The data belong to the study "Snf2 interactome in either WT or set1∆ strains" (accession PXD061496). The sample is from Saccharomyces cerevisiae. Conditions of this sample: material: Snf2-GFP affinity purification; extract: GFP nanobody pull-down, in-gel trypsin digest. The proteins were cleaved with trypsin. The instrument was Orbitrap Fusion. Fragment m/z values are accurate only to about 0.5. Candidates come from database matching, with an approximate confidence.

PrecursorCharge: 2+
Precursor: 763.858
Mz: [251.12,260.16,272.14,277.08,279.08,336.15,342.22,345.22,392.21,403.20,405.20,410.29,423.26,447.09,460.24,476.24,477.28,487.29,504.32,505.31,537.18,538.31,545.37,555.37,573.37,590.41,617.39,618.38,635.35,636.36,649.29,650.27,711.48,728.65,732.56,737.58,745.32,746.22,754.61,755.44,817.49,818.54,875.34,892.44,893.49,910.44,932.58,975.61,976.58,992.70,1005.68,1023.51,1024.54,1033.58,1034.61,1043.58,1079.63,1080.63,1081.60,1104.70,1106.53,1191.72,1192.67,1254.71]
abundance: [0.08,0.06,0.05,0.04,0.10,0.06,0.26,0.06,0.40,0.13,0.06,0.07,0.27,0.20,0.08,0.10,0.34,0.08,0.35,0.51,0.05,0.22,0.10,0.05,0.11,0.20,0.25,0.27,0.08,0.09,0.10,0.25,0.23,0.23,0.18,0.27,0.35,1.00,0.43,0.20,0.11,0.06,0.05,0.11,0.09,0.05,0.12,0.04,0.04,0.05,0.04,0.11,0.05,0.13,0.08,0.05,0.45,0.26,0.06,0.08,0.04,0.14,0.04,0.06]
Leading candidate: YD(cam)SATDSLLTNGGR
ID confidence: 0.45
Lower-ranked matches: (cam)-YDSATDSLLTNGGR 0.30
What each peak is, assuming the first: y3-NH3 = 272.14, b2 = 336.15, y4 = 403.20, b3-H2O = 405.20, b3 = 423.26, b4-H2O = 476.24, y5-NH3 = 487.29, y5 = 504.32, y6 = 617.39, p-H2O 2+ = 754.61, y8 = 817.49, y8 M+1 = 818.54, b8-H2O = 892.44, b8 = 910.44, y9 = 932.58, b9 = 1023.51, b9 M+1 = 1024.54, y10 = 1033.58, y10 M+1 = 1034.61, y11 = 1104.70, b10-H2O = 1106.53, y12 = 1191.72, y12 M+1 = 1192.67